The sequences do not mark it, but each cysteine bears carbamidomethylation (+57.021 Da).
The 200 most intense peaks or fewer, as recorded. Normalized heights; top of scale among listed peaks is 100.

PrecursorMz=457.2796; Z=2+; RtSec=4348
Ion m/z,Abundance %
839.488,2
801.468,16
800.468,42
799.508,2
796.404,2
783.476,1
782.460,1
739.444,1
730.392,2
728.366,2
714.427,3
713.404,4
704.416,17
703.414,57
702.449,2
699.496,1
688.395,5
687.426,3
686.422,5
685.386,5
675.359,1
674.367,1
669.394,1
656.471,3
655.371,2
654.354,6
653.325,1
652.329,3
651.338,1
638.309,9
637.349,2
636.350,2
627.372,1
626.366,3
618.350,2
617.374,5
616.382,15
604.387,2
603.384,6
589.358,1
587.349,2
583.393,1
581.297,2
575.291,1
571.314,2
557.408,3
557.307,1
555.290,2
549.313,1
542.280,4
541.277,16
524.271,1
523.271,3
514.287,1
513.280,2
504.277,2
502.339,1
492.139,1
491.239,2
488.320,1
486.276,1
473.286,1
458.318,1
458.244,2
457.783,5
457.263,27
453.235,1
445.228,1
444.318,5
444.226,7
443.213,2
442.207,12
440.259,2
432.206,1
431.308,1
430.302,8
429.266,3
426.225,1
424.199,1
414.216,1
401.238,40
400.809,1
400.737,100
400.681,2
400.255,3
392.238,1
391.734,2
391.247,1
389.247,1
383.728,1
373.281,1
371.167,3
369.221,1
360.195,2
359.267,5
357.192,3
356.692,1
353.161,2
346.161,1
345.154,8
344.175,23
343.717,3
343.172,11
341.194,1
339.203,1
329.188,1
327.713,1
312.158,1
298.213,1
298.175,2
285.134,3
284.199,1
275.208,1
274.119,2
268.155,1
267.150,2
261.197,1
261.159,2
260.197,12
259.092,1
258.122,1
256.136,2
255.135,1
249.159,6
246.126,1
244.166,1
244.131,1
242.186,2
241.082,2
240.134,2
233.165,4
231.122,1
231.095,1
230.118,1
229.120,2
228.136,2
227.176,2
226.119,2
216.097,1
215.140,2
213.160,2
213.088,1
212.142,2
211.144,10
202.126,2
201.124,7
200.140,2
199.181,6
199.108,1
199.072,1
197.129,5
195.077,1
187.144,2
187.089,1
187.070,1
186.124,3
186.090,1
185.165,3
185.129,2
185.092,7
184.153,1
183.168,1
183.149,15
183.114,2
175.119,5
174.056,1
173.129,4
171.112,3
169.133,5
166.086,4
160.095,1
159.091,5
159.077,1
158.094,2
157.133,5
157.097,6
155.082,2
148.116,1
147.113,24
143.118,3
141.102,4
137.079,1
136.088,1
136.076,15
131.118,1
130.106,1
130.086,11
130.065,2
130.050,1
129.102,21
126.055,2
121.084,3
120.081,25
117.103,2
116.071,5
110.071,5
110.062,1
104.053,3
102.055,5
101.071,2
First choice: LPSWAVIK
Assignment confidence: 0.90
Other contenders: IPSWAVLK (confidence 0.10)
The sequence fits with Ile and with Leu.
Molecular formula: C45H72N10O10 | Calculated monoisotopic mass: 912.5433 Da | Precursor error: +1.5 ppm | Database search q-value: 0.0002
Ion assignments under the best match: 400.737 = y7++, 703.414 = y6, 800.468 = y7, 401.238 = y7++ iso1, 147.113 = y1, 129.102 = y1-H2O, 704.416 = y6 iso1, 541.277 = PSWAV internal, 801.468 = y7 iso1, 616.382 = y5, 183.149 = a2, 260.197 = y2, 442.207 = PSWA internal, 130.086 = y1-NH3, 211.144 = b2, 345.154 = SWA internal, 430.302 = y4, 185.092 = PS internal, 444.226 = SWAV internal, 157.097 = PS-CO internal, 359.267 = y3, 159.091 = immonium W, 542.280 = PSWAV internal iso1, 143.118 = AV-CO internal, 171.112 = AV internal, 185.165 = VI-CO internal, 357.192 = WAV internal, 555.290 = b5, 391.734 = y7-H2O++, 242.186 = y2-H2O, 274.119 = SW internal, 443.213 = PSWA internal iso1, 636.350 = b6-H2O, 213.160 = VI internal, 298.175 = b3, 445.228 = SWAV internal iso1, 431.308 = y4 iso1, 346.161 = SWA internal iso1, 246.126 = SW-CO internal, 782.460 = y7-H2O, 258.122 = WA internal, 184.153 = a2 iso1, 284.199 = AVI internal, 392.238 = y7-H2O++ iso1, 148.116 = y1 iso1, 160.095 = immonium W iso1

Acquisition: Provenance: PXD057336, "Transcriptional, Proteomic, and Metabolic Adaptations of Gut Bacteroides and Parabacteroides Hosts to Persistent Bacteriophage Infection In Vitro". The study asks how gut Bacteroides and Parabacteroides hosts adapt to persistent phage infection (crAss-like and other phages), allowing phage and host to coexist. Four phage-host pairs were serially co-cultured with phage, or without phage as controls, for 5 days in FAB medium, with 4 biological replicates each. Cell pellets and culture supernatants were collected at mid-log phase on day 5 for proteomics. enzyme=trypsin. How were the spectra acquired? On Orbitrap Exploris 480, using HCD.